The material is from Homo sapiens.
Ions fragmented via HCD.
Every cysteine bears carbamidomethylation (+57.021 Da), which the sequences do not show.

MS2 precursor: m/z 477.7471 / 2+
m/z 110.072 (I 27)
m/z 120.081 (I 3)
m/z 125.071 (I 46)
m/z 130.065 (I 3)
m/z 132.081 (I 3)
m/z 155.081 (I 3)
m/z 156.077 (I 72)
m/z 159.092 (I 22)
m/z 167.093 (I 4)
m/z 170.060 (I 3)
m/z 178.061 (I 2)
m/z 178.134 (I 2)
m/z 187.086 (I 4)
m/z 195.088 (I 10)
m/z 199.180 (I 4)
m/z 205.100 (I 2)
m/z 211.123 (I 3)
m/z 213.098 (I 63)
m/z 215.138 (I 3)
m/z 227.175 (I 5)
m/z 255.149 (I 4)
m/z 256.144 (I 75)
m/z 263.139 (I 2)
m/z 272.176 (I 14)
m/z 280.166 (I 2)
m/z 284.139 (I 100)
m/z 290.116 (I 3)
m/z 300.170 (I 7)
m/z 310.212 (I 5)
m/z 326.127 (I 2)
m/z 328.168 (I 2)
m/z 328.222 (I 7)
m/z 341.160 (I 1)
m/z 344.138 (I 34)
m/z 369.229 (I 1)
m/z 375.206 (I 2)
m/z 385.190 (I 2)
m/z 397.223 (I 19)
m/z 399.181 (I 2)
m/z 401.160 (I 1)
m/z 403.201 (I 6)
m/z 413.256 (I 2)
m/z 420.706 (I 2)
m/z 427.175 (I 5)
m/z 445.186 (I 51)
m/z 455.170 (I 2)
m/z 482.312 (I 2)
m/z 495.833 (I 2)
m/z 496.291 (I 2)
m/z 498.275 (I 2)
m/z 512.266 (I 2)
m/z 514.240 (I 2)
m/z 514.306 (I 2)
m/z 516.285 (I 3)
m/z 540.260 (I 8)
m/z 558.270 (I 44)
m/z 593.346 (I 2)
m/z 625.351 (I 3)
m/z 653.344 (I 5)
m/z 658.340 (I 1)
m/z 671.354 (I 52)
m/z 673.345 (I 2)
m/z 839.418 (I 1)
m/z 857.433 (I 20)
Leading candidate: PWIITMGH (99%)
Modified residues: none
Calculated monoisotopic mass: 953.4793 Da
Mass error: +0.4 ppm
Explained intensity: 85%
Bonds covered: 7 of 7
Species: Homo sapiens
Order not fixed by the main ion series: none
Ion assignments:
y1 156.077
y2 213.098
y3 344.138
y4 445.186
y5 558.270
y6 671.354
y7 857.433
b2 284.139
b3 397.223
y2-H2O 195.088
y3-H2O 326.127
y4-H2O 427.175
y5-H2O 540.260
y6-H2O 653.344
y7-H2O 839.418
b5-H2O 593.346
a2 256.144
a3 369.229
internal-II-CO 199.180
internal-IT 215.138
internal-II 227.175
internal-WI-CO 272.176
internal-TMG 290.116
internal-WI 300.170
internal-IIT-H2O 310.212
internal-IIT 328.222
internal-ITMG 403.201
internal-WII 413.256
imm H 110.072
imm W 159.092